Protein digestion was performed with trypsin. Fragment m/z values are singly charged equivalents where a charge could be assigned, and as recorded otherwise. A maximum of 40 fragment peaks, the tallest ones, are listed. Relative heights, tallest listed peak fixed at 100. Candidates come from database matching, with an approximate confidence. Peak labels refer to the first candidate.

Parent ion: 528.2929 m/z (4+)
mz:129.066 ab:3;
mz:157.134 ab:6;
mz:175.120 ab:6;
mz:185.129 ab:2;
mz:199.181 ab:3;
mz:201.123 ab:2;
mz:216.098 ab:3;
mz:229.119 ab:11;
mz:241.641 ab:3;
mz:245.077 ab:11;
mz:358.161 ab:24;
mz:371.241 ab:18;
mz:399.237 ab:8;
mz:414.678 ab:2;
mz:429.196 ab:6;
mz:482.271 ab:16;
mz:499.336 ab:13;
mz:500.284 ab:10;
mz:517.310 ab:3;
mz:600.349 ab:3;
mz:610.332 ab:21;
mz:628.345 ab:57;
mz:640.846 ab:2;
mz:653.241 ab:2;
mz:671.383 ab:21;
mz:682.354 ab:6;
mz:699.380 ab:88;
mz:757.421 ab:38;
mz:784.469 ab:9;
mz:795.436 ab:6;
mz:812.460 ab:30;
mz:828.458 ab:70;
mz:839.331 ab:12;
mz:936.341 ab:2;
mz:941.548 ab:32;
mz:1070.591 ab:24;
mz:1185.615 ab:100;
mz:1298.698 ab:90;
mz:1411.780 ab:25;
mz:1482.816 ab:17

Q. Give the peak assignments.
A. internal-AL-CO = 157.134 | y1 = 175.120 | internal-AL = 185.129 | internal-LD-CO = 201.123 | internal-LD = 229.119 | b4-H2O²⁺ = 241.641 | internal-DE = 245.077 | internal-LDE = 358.161 | y3 = 371.241 | b3 = 399.237 | internal-DELA = 429.196 | b4-H2O = 482.271 | y4 = 499.336 | b4 = 500.284 | a5 = 600.349 | b5-H2O = 610.332 | b5 = 628.345 | y11-H2O²⁺ = 640.846 | a6 = 671.383 | b6-NH3 = 682.354 | b6 = 699.380 | y6 = 757.421 | a7 = 784.469 | b7-NH3 = 795.436 | b7 = 812.460 | y7 = 828.458 | y8 = 941.548 | y9 = 1070.591 | y10 = 1185.615 | y11 = 1298.698 | y12 = 1411.780 | y13 = 1482.816

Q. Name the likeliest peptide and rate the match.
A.
#1 RELTQALLDELAEEKPVR (0.99)